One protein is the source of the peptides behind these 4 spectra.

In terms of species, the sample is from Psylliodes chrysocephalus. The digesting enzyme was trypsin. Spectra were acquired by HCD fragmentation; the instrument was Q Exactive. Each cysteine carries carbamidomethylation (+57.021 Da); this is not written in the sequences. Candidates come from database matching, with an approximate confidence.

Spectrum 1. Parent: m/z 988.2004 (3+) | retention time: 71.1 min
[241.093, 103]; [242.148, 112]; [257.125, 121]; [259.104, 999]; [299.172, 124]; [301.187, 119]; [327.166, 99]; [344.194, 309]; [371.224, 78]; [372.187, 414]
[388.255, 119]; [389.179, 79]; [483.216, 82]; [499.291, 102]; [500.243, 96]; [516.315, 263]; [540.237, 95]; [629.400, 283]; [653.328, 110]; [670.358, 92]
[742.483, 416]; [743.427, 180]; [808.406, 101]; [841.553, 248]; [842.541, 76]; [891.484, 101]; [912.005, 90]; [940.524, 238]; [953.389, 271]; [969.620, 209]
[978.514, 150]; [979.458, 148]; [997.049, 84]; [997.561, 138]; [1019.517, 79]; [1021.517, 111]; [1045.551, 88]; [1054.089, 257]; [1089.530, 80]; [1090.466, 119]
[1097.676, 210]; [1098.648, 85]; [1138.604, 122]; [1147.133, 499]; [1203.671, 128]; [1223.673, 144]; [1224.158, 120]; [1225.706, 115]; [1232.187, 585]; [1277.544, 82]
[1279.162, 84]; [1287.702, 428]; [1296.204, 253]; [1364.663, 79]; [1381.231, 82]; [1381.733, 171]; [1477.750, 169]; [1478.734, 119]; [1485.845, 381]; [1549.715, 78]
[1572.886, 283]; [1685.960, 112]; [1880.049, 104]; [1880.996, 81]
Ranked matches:
1. NSGIQGLWNIGHLSPYQQQVLLQQIK [99%]
Labelled peaks:
* 241.093 = b3-H2O
* 257.125 = int QQ
* 259.104 = b3
* 299.172 = int GIQ
* 344.194 = a4
* 371.224 = y3-NH3
* 372.187 = b4
* 388.255 = y3
* 483.216 = b5-NH3
* 499.291 = y4-NH3
* 500.243 = b5
* 516.315 = y4
* 540.237 = b6-NH3
* 629.400 = y5
* 653.328 = b7-NH3
* 670.358 = b7
* 742.483 = y6
* 743.427 = y12 2+
* 841.553 = y7
* 912.005 = y15 2+
* 940.524 = y16 2+
* 969.620 = y8
* 997.049 = y17 2+
* 1054.089 = y18 2+
* 1097.676 = y9
* 1138.604 = y19-NH3 2+
* 1147.133 = y19 2+
* 1203.671 = y20 2+
* 1223.673 = y21-NH3 2+
* 1224.158 = b22 2+
* 1225.706 = y10
* 1232.187 = y21 2+
* 1279.162 = b23-H2O 2+
* 1287.702 = y22-NH3 2+
* 1296.204 = y22 2+
* 1477.750 = b14
* 1485.845 = y12
* 1572.886 = y13
* 1685.960 = y14
* 1880.049 = y16

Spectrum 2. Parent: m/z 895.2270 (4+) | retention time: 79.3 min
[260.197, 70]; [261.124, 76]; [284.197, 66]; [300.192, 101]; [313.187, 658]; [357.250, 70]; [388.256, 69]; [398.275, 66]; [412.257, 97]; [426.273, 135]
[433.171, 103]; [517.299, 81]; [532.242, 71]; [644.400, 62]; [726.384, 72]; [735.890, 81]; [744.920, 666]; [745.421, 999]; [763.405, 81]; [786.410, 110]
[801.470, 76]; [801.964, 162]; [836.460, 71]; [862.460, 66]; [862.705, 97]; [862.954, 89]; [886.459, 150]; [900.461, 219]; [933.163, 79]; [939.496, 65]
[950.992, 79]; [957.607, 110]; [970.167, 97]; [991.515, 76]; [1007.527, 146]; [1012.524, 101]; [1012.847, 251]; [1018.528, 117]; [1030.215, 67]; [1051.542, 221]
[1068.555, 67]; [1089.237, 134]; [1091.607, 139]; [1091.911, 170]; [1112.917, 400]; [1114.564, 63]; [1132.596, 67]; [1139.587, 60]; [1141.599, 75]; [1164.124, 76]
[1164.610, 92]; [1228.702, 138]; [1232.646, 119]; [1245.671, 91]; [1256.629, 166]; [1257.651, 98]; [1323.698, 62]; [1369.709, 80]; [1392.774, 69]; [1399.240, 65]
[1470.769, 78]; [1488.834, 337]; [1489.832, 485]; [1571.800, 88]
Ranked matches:
1. IQALVQQGYLHEAILESLTTLDQLHM(+15.99)VEQIK [99%]
Labelled peaks:
* 260.197 = y2
* 284.197 = int ALV
* 313.187 = b3
* 388.256 = y3
* 398.275 = a4
* 412.257 = int QALV
* 426.273 = b4
* 517.299 = y4
* 726.384 = b13 2+
* 735.890 = y12 2+
* 763.405 = y6
* 786.410 = y13 2+
* 836.460 = y7-CH4SO
* 886.459 = y15 2+
* 900.461 = y7
* 933.163 = y24 3+
* 950.992 = y16 2+
* 1007.527 = y17 2+
* 1018.528 = y26 3+
* 1051.542 = y27 3+
* 1089.237 = y28 3+
* 1112.917 = y29 3+
* 1141.599 = y9
* 1164.124 = y20 2+
* 1232.646 = y21 2+
* 1256.629 = y10
* 1369.709 = y11
* 1399.240 = y24 2+
* 1470.769 = y12
* 1571.800 = y13

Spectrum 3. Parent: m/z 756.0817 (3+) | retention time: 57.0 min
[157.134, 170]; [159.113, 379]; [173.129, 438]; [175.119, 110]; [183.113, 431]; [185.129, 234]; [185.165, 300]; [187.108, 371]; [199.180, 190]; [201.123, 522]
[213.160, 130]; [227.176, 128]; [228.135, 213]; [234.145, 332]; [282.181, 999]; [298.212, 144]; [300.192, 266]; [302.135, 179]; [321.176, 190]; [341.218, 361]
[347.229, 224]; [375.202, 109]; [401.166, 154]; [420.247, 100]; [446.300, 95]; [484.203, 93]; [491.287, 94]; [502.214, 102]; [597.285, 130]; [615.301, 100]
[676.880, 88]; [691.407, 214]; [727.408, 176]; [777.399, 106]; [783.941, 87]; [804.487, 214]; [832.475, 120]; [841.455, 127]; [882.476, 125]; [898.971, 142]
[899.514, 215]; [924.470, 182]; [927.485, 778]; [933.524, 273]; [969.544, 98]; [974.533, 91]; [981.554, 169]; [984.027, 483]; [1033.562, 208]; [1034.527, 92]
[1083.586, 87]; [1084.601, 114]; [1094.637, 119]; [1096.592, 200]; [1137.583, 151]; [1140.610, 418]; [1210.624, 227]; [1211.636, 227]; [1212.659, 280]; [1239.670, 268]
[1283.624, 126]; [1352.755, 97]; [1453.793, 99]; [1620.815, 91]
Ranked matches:
1. VTVIGDDITIVGNHGSEIVISK [99%]
Labelled peaks:
* 173.129 = a2
* 183.113 = b2-H2O
* 185.165 = int VI-CO
* 201.123 = b2
* 213.160 = int VI
* 234.145 = y2
* 282.181 = b3-H2O
* 300.192 = b3
* 347.229 = y3
* 401.166 = int IGDD
* 446.300 = y4
* 676.880 = y13 2+
* 727.408 = y14 2+
* 783.941 = y15 2+
* 832.475 = y8
* 841.455 = y16 2+
* 898.971 = y17 2+
* 927.485 = y18 2+
* 969.544 = y9
* 984.027 = y19 2+
* 1033.562 = y20 2+
* 1083.586 = y10
* 1140.610 = y11
* 1239.670 = y12
* 1352.755 = y13
* 1453.793 = y14

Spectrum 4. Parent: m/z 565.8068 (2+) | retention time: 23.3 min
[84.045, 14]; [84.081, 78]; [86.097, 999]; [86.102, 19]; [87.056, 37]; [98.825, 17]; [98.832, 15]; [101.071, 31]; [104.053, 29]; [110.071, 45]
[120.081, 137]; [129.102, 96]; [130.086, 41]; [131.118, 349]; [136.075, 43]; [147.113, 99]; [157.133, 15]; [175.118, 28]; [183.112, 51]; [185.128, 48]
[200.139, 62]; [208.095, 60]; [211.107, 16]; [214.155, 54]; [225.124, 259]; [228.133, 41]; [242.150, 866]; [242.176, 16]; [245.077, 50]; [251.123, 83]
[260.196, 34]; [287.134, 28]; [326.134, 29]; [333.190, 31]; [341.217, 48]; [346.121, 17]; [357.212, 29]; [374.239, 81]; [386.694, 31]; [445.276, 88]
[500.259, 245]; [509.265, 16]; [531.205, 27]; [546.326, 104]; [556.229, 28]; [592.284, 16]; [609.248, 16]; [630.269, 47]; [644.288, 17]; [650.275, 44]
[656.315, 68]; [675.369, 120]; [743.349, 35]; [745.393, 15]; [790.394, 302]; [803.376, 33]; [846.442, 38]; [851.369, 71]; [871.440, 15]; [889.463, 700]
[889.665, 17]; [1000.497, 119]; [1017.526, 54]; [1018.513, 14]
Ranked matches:
1. IQVDETANIK [99%]
Labelled peaks:
* 84.045 = E-H2O immonium
* 84.081 = K-NH3 immonium
* 86.097 = L/I immonium
* 87.056 = N immonium
* 101.071 = Q immonium
* 129.102 = y1-H2O
* 130.086 = y1-NH3
* 147.113 = y1
* 200.139 = int QV-CO
* 214.155 = a2
* 225.124 = b2-NH3
* 228.133 = int QV
* 242.150 = b2
* 245.077 = int DE
* 260.196 = y2
* 287.134 = int TAN
* 341.217 = b3
* 357.212 = y3-NH3
* 374.239 = y3
* 386.694 = y7-H2O 2+
* 445.276 = y4
* 500.259 = y9-H2O 2+
* 509.265 = y9 2+
* 546.326 = y5
* 675.369 = y6
* 790.394 = y7
* 889.463 = y8
* 1000.497 = y9-NH3
* 1017.526 = y9

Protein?
Uncharacterized protein (PSYICH_LOCUS1579, A0A9P0CEA1).

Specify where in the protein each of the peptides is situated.
VTVIGDDITIVGNHGSEIVISK (24-45), IQVDETANIK (67-76), IQALVQQGYLHEAILESLTTLDQLHMVEQIK (125-155), NSGIQGLWNIGHLSPYQQQVLLQQIK (211-236).

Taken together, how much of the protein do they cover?
89 of 431 residues (21%).